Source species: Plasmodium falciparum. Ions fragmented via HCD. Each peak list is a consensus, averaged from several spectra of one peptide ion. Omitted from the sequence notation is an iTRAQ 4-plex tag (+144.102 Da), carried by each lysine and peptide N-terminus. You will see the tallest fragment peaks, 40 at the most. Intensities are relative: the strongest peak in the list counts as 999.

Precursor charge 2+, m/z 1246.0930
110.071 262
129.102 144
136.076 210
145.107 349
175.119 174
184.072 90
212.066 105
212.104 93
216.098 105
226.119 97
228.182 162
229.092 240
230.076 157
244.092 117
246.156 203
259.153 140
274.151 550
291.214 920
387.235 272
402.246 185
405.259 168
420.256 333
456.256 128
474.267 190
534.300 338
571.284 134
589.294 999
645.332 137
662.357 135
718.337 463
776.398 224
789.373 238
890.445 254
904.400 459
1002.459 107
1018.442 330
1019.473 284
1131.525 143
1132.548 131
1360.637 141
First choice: ELSDEADNLNNIENNQNEK
Match confidence: 99%
Alternative assignments: -
Formula: C95[13C]6H163N29[15N]2O42
Calculated mass: 2490.1714 Da
Explained intensity: 78%
Residues whose order the peaks leave open: N10-E13
Assigned peaks: 291.214 y1, 420.256 y2, 534.300 y3, 662.357 y4, 776.398 y5, 890.445 y6, 274.151 b1, 387.235 b2, 474.267 b3, 589.294 b4, 718.337 b5, 789.373 b6, 904.400 b7, 1018.442 b8, 1131.525 b9, 402.246 y2-18, 645.332 y4-17, 1002.459 y7-17, 456.256 b3-18, 571.284 b4-18, 246.156 a1, 216.098 internal EN-28, 229.092 internal NN, 230.076 internal DN, 244.092 internal EN, 145.107 tag ion